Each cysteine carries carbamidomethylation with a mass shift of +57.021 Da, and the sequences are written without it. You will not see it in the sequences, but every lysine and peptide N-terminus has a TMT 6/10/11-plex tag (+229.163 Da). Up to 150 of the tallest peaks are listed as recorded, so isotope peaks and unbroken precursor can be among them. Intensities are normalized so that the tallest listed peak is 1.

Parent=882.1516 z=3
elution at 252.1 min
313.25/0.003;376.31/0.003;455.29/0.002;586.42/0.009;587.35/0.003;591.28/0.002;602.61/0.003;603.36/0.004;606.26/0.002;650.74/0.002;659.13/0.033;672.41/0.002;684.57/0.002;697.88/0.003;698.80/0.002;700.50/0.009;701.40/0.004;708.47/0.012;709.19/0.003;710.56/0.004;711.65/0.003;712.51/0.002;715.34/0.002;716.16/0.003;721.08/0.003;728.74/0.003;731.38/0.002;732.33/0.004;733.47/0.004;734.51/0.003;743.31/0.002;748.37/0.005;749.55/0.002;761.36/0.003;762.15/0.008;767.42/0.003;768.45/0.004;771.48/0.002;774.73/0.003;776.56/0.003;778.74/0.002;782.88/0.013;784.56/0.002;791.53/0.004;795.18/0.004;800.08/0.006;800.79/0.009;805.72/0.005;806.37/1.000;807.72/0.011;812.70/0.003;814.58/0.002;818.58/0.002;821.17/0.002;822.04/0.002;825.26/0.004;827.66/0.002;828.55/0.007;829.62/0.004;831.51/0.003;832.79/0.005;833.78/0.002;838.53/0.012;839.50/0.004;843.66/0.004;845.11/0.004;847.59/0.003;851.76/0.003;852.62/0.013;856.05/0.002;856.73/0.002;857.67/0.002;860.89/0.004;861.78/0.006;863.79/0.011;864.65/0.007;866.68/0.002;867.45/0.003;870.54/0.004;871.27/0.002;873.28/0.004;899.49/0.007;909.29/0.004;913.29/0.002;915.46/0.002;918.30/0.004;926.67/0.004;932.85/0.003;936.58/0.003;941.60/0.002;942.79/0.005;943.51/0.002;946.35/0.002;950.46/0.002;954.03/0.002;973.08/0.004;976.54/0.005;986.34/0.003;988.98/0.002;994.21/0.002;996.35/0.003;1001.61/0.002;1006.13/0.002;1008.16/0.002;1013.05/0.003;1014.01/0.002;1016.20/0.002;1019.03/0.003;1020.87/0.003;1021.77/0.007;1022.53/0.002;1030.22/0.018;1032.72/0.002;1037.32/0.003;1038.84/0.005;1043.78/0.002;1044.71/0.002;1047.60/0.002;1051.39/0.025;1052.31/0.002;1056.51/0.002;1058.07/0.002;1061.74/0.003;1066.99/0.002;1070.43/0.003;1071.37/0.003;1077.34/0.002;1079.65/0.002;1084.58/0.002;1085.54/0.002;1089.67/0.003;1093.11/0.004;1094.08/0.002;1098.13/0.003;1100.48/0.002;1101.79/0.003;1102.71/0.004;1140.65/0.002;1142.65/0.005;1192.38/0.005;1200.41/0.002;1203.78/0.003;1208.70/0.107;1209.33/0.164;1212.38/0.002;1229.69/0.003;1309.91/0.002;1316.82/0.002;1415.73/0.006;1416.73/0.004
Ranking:
1. GDLENAFLNLVQCIQNKPL (0.60)
Neutral mass: 2643.433 Da
Fragment ions:
b10^2+: 659.13
b17^3+: 806.37
b17^2+: 1208.70

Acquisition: The sample under study is from Rattus norvegicus. Recorded for this sample: strain: Han Wistar (RjHan:WI); time: 12 weeks on diet; diet: CDAA and CSAA animals mixed in one TMT plex. Cleavage enzyme: trypsin. Fragmentation by CID; spectra measured on Orbitrap Fusion Lumos. Fragment tolerance: 0.5 m/z.